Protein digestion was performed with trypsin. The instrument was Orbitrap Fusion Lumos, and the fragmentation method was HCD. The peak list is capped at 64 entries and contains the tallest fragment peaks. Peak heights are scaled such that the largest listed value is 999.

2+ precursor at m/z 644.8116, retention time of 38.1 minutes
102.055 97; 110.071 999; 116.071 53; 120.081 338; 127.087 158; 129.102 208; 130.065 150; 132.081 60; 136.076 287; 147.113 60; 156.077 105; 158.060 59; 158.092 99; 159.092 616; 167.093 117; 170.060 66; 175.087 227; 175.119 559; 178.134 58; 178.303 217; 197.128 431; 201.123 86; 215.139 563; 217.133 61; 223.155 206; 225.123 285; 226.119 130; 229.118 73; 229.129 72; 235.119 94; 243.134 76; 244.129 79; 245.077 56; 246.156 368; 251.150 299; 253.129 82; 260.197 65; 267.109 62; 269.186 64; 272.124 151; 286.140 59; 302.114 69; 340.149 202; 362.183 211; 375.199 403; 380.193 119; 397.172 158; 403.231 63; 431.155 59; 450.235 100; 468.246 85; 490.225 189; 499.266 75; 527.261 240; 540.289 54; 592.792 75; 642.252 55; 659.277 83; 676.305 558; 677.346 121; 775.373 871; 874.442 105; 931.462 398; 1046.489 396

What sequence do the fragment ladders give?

The precursor, m/z 644.8116 with charge state 2+, has neutral mass 1287.609 Da.

From the C-terminus, the y series, with water plus one proton (19.018) as its origin:
y1 175.119: +156.101 = R
y2 246.156: +71.037 = A
y3 375.199: +129.043 = E
y4 490.225: +115.026 = D
y5 676.305: +186.080 = W
y6 775.373: +99.068 = V
y7 874.442: +99.069 = V
y8 931.462: +57.020 = G
y9 1046.489: +115.027 = D
Going from the last y ion to the whole peptide (MH+): 242.13 = perhaps E + L/I, or K + N (order unknown)

Partial sequence: {242.13}DGVVWDEAR.

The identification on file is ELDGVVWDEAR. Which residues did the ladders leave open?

242.13 Da is EL, whose residues add up to 242.127.
Calculated mass 1287.610 Da; observed 1287.609 Da.

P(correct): 99%
Assignments:
ion	m/z
a(1)	102.06
y(1)-NH3	158.09
imm W	159.09
y(1)	175.12
internal LD-CO	201.12
a(2)	215.14
b(2)-H2O	225.12
internal LD	229.12
y(2)-NH3	229.13
b(2)	243.13
internal DE	245.08
y(2)	246.16
internal DGV	272.12
internal LDG	286.14
internal WD	302.11
b(3)-H2O	340.15
y(3)	375.20
b(4)-H2O	397.17
internal WDE	431.16
y(4)	490.23
y(5)-NH3	659.28
y(5)	676.31
y(6)	775.37
y(7)	874.44
y(8)	931.46
y(9)	1046.49